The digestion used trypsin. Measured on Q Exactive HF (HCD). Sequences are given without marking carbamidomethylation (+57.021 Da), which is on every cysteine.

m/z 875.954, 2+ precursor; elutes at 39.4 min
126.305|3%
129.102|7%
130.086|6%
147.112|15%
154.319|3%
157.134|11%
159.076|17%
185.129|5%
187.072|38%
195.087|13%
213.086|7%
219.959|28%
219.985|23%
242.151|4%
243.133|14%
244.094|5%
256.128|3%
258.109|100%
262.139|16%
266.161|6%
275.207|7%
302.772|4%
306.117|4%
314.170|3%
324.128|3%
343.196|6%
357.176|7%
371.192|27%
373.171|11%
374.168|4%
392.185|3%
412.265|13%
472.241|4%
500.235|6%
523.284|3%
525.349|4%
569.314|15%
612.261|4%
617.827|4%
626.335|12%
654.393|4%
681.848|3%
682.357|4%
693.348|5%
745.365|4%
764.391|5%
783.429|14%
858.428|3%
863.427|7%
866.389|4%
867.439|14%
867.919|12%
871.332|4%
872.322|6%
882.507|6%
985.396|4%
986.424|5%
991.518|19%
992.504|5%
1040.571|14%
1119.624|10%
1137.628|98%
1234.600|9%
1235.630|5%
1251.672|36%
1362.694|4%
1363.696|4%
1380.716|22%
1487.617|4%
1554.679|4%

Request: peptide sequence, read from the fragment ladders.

The precursor at m/z 875.954, charge 2+, has a neutral mass of 1749.893 Da.

From the C-terminus, the y series, with water plus one proton (19.018) as its origin:
y1 147.112: +128.094 = K
y2 275.207: +128.095 = K
y3 412.265: +137.058 = H
y4 525.349: +113.084 = L/I
y5 654.393: +129.044 = E
y6 783.429: +129.036 = E
y7 882.507: +99.078 = V
y9 1040.571: +158.064 = a gap that may be A + S, or G + T (this step gives no order)
y10 1137.628: +97.057 = P
y11 1251.672: +114.044 = N
y12 1380.716: +129.044 = E
Subtract the last y ion from the whole peptide (MH+): 370.18 = a gap, not read here

The b-ion series, read from the N-terminus, with a start of 1.007 (one proton):
b 187.072: +186.065 = a gap that may be W, or A + D, or E + G (this step gives no order)
b 258.109: +71.037 = A
b 371.192: +113.083 = L/I
b 500.235: +129.043 = E

Sequence with mass gaps: {186.065}ALENP{158.064}VEELHKK. I and L are not distinguished.

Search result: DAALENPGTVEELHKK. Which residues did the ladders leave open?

186.065 Da is DA, whose residues add up to 186.064.
158.064 Da is GT, whose residues add up to 158.069.
The peptide's calculated mass is 1749.890 Da.

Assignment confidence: confident
Ions assigned: y1-18 at 129.102, y1-17 at 130.086, y1 at 147.112, internal-AL-28 at 157.134, a2 at 159.076, internal-AL at 185.129, b2 at 187.072, internal-LE at 243.133, internal-EN at 244.094, internal-PGT at 256.128, b3 at 258.109, internal-HK at 266.161, y2 at 275.207, internal-ALE at 314.170, a4 at 343.196, internal-LEN at 357.176, b4 at 371.192, y3 at 412.265, a5 at 472.241, b5 at 500.235, y4 at 525.349, y10^2 at 569.314, y11-17^2 at 617.827, y11^2 at 626.335, y5 at 654.393, y12-18^2 at 681.848, y12-17^2 at 682.357, y6 at 783.429, prec-17^2 at 867.439, y7 at 882.507, y9 at 1040.571, y10-18 at 1119.624, y10 at 1137.628, y11 at 1251.672, y12-18 at 1362.694, y12-17 at 1363.696, y12 at 1380.716